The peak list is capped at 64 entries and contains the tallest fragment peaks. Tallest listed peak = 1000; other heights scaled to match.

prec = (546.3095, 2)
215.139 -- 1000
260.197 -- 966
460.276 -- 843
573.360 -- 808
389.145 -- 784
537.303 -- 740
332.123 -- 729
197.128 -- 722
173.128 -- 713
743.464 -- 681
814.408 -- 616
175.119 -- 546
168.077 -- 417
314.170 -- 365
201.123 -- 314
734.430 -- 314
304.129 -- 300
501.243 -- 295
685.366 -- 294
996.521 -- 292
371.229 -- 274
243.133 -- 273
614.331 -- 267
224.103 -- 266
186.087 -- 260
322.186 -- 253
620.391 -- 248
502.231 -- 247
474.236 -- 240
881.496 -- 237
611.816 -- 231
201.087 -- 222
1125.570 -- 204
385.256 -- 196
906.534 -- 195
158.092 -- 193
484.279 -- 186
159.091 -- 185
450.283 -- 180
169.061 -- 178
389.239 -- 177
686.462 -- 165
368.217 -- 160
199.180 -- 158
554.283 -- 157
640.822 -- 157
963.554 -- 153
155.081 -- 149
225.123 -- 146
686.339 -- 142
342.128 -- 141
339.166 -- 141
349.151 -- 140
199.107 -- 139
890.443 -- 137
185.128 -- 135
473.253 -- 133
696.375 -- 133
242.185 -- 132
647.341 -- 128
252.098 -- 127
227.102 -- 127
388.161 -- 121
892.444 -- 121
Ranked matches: {"QGYGLIAEIK": "near certain, 99%"}
Mods: none | Molecular formula: C50H82N12O15 | Mass error: +2.0 ppm | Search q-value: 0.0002 | Protein: Indole-3-glycerol phosphate synthase (trpC, Q5LRH7) | Location: 52-61 | Species: Ruegeria pomeroyi | Observed mass: 1090.604 Da | Residues the ladder does not order: G4-L5, I9-K10
Fragment annotation: a2 at 158.092 | b2-H2O at 168.077 | b2-NH3 at 169.061 | internal-IA at 185.128 | b2 at 186.087 | internal-AE at 201.087 | internal-EI-CO at 215.139 | internal-EI-H2O at 225.123 | y2-H2O at 242.185 | internal-EI at 243.133 | y2 at 260.197 | internal-IAE at 314.170 | b3-NH3 at 332.123 | b3 at 349.151 | y3-H2O at 371.229 | b4-H2O at 388.161 | b4-NH3 at 389.145 | y3 at 389.239 | y4 at 460.276 | b5-H2O at 501.243 | b5-NH3 at 502.231 | prec-H2O++ at 537.303 | y5 at 573.360 | b6-H2O at 614.331 | b7-H2O at 685.366 | y7 at 743.464 | b8-H2O at 814.408 | y8 at 906.534 | y9 at 963.554

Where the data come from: Organisms in this study: Alteromonas macleodii and Ruegeria pomeroyi DSS-3. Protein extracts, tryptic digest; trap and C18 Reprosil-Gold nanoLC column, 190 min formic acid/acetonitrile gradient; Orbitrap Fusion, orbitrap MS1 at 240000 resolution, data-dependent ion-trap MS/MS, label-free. Enzyme used for proteolysis: trypsin. Mass spectrometer: Orbitrap Fusion.